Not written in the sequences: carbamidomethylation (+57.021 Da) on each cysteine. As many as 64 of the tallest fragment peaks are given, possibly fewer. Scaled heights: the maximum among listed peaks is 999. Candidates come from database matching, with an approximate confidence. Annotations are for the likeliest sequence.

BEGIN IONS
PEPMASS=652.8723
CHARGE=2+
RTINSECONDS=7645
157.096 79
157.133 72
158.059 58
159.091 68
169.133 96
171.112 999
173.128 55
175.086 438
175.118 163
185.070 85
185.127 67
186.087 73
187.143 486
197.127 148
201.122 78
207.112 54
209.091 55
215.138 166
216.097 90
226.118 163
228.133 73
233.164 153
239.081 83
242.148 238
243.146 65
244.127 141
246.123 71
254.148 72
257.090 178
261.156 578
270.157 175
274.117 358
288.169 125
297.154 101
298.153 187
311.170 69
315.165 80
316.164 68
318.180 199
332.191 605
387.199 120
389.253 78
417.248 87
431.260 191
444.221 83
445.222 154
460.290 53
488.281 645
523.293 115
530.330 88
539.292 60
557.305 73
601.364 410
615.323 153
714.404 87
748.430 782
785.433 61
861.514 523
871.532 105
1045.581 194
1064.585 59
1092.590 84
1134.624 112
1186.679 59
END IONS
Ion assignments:
* 261.156 = y2
* 332.191 = y3
* 431.260 = y4
* 488.281 = y5
* 601.364 = y6
* 748.430 = y7
* 861.514 = y8
* 1134.624 = y10
* 171.112 = b2
* 242.148 = b3
* 444.221 = b4
* 557.305 = b5
* 244.127 = y2-NH3
* 315.165 = y3-NH3
* 539.292 = b5-H2O
* 157.096 = internal GV
* 157.133 = internal LA-CO
* 185.127 = internal LA
* 186.087 = internal AN
* 228.133 = internal GVA
* 246.123 = internal AW(+15.99)-CO
* 274.117 = internal AW(+15.99)
* 288.169 = internal W(+15.99)L-CO
* 316.164 = internal W(+15.99)L
* 318.180 = internal FLG
* 387.199 = internal LAW(+15.99)
* 417.248 = internal FLGV
* 159.091 = imm W
Rank 1: GLAW(+15.99)LFLGVANK [high, 90%]
Precursor error: +0.9 ppm
Share of listed intensity explained: 61%
Cleavages seen: 9 of 11
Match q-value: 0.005
Measured neutral mass: 1303.730 Da

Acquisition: The protein sample was treated with trypsin for digestion. Acquired on Q Exactive.